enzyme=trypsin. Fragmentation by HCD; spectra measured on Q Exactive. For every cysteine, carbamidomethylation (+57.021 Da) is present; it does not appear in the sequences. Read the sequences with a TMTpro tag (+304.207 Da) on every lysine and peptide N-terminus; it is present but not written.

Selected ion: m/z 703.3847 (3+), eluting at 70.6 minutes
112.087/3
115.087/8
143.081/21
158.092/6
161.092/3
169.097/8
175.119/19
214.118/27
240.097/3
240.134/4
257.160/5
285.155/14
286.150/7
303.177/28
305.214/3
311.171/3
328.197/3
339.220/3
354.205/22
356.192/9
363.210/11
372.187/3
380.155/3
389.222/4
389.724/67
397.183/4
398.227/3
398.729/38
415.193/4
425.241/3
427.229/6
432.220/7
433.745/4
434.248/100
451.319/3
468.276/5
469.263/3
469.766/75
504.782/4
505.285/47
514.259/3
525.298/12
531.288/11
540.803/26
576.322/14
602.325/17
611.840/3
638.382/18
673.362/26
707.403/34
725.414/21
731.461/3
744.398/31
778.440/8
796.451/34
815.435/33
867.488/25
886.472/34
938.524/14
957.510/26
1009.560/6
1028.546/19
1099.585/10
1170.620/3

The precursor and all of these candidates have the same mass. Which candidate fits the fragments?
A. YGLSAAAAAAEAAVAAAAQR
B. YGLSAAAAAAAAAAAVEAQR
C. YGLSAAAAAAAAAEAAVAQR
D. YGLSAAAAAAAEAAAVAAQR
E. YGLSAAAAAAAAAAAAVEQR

The answer is YGLSAAAAAAAAAAAAVEQR, option E.

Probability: 99%
Fragment annotation: 112.09 -> R-17 immonium | 115.09 -> int(AA-28) | 143.08 -> int(AA) | 158.09 -> y1-17 | 175.12 -> y1 | 214.12 -> int(AAA) | 285.16 -> int(AAAA) | 286.15 -> y2-17 | 303.18 -> y2 | 305.21 -> intact tag | 415.19 -> y3-17 | 432.22 -> y3 | 468.28 -> b1 | 514.26 -> y4-17 | 525.30 -> b2 | 531.29 -> y4 | 602.33 -> y5 | 638.38 -> b3 | 673.36 -> y6 | 707.40 -> b4-18 | 725.41 -> b4 | 744.40 -> y7 | 778.44 -> b5-18 | 796.45 -> b5 | 815.44 -> y8 | 867.49 -> b6 | 886.47 -> y9 | 938.52 -> b7 | 957.51 -> y10 | 1009.56 -> b8 | 1028.55 -> y11 | 1099.59 -> y12 | 1170.62 -> y13